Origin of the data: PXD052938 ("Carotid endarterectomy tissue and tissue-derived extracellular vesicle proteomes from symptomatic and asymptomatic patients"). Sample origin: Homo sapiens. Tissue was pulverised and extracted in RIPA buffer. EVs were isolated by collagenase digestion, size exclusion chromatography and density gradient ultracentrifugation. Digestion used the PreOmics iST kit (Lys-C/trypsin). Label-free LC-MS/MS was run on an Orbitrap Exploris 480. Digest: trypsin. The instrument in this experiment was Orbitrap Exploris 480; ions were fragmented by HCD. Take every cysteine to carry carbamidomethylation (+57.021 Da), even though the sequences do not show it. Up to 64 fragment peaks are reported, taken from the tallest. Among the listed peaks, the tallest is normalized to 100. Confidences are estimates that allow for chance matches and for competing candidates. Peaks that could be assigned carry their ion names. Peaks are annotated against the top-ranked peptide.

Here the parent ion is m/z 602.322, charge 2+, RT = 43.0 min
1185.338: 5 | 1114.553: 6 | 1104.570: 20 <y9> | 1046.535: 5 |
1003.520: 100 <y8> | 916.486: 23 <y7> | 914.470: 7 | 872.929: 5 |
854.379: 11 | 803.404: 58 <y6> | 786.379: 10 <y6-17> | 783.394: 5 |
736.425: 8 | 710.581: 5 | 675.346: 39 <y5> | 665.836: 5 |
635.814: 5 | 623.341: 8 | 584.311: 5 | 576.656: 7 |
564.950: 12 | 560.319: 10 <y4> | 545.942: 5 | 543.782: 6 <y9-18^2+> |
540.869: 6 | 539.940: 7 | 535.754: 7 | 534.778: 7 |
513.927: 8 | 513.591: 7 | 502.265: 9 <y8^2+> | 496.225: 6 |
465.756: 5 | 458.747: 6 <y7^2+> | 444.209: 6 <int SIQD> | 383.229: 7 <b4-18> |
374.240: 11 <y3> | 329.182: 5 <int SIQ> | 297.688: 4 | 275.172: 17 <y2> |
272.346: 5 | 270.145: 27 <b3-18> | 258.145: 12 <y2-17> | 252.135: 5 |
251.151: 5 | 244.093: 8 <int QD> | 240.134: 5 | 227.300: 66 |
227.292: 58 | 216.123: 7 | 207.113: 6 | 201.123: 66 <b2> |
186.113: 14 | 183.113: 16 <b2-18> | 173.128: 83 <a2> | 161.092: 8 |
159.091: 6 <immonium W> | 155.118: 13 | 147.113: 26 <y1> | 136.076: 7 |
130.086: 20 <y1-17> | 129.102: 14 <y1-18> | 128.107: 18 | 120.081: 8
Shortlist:
1. VTSIQDWVQK - 99%
Modifications: none
Chemical formula: C54H86N14O17
Monoisotopic mass: 1202.6295 Da
Matched intensity: 61%
Backbone bonds with an ion: 9 of 9
Source protein: Haptoglobin (HP, P00738)
Residues: 392-401
Taxon: Homo sapiens
Observed mass: 1202.629 Da
Stretches of unproven order: none